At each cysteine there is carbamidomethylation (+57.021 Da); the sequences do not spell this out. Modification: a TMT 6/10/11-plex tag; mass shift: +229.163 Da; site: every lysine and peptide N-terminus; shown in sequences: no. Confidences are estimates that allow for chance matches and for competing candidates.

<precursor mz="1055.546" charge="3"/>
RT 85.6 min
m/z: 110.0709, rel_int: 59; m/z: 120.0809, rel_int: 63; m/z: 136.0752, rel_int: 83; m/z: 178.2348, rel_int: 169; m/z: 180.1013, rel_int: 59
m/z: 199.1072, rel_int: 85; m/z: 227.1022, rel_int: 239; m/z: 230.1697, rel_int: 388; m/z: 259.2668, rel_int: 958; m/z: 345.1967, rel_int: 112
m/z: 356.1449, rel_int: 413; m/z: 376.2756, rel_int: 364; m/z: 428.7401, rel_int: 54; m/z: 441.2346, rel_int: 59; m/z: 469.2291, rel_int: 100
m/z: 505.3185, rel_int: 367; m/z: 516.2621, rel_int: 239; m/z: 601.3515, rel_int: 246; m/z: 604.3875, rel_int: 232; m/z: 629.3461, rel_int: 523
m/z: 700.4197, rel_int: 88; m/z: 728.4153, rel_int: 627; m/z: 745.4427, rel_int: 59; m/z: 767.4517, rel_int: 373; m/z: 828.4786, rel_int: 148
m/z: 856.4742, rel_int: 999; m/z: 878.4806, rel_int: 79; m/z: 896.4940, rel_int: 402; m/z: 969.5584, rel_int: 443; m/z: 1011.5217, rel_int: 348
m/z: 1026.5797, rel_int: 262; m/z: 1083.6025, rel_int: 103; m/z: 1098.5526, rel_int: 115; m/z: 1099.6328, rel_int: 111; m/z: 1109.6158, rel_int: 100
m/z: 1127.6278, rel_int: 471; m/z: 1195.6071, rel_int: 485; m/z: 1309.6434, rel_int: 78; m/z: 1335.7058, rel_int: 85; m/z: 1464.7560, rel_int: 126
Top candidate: DGNIVQIGTPEEILM[Oxidation]NPSN[Deamidated]EYVEK
Posterior probability: 0.98
Bond coverage: 17 of 23
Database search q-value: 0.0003
Protein match: Glycine betaine transport ATP-binding protein OpuAA (opuAA, P46920)
Species: Bacillus subtilis
Observed mass: 3163.616 Da
Order not fixed by the main ion series: G2-N3, P10-M15
Peak labels: b6 856.4742 | b5 728.4153 | b4 629.3461 | y8 1195.6071 | b9 1127.6278 | b7 969.5584 | int(PEE) 356.1449 | y5 896.4940 | cleaved tag 230.1697 | y4 767.4517 | y2 505.3185 | y1 376.2756 | y6 1011.5217 | b8 1026.5797 | a4 601.3515 | b3 516.2621 | int(PE) 227.1022 | y3 604.3875 | a6 828.4786 | b12-18 1464.7560 | y7 1098.5526 | b1 345.1967 | a9 1099.6328 | int(PEEI) 469.2291 | b9-18 1109.6158 | a5 700.4197 | b11-18 1335.7058 | int(TP) 199.1072 | imm(Y) 136.0752 | y5-18 878.4806 | y9 1309.6434

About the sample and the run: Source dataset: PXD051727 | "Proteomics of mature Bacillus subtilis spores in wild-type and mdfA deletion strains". Species: Bacillus subtilis PY79. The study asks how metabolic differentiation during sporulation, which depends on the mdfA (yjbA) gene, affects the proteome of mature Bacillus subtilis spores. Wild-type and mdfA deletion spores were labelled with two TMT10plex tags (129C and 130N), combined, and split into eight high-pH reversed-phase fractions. Experimental condition: strain: PY79; material: mature spores; extract: high pH reversed-phase peptide fraction; fraction: 2. Enzymatic digestion was performed using trypsin. For these measurements the instrument was Orbitrap Fusion.